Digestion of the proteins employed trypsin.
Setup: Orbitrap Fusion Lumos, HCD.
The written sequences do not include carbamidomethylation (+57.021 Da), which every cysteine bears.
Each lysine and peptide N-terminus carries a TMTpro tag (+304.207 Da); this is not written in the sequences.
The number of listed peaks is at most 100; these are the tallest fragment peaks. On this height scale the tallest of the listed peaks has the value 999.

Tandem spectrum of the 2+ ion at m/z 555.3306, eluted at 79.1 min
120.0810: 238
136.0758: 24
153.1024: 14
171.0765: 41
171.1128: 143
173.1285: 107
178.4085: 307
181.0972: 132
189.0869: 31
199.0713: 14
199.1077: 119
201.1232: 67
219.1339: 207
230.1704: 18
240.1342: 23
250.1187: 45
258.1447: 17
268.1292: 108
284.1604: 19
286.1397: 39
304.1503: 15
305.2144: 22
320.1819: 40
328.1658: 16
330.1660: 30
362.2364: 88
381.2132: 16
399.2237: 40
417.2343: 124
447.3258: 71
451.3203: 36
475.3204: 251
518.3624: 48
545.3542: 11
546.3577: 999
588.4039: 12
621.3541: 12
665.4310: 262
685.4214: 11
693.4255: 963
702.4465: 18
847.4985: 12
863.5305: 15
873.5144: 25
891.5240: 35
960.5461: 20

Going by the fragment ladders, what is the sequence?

From precursor m/z 555.3306 and charge 2+, the neutral mass comes to 1108.647 Da.

The y series is read from the C-terminus and starts from water plus a proton (19.018):
y2 219.1339: +200.1161 = a gap that could be L/I + S, or T + V
y3 320.1819: +101.0480 = T
y4 417.2343: +97.0524 = P
Delta (MH+ - last y): 692.42 = a gap that this step does not resolve

b-ion series, N-terminus onward, starting at 1.007 (a proton):
b1 362.2364: +361.2291 = G with the terminal +304.21
b2 475.3204: +113.0840 = L/I
b3 546.3577: +71.0373 = A
b4 693.4255: +147.0678 = F
b6 891.5240: +198.0985 = a gap that could be P + T
Whole peptide (MH+, less water) minus the last b ion: 200.12 = a gap that could be L/I + S, or T + V

Reading, N- to C-terminus: GLAFPT[gap 200.1161] (unresolved stretches are given as masses). Mass does not tell L from I, so L stands for either.

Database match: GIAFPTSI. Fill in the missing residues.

200.1161 = SI (calculated 200.116)
Calculated mass 1108.645 Da; observed 1108.647 Da.

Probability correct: 0.99
Fragment ions: 546.3577 b(3)+, 693.4255 b(4)+, 665.4310 a(4)+, 475.3204 b(2)+, 120.0810 imm. F, 219.1339 y(2)+, 171.1128 int. PT-CO, 181.0972 int. PT-H2O, 417.2343 y(4)+, 199.1077 int. PT, 268.1292 int. PTS-H2O, 362.2364 b(1)+, 447.3258 a(2)+, 201.1232 y(2)-H2O+, 518.3624 a(3)+, 171.0765 int. TS-H2O, 399.2237 y(4)-H2O+, 320.1819 y(3)+, 286.1397 int. PTS, 891.5240 b(6)+, 189.0869 int. TS, 873.5144 b(6)-H2O+, 305.2144 tag ion, 960.5461 b(7)-H2O+, 863.5305 a(6)+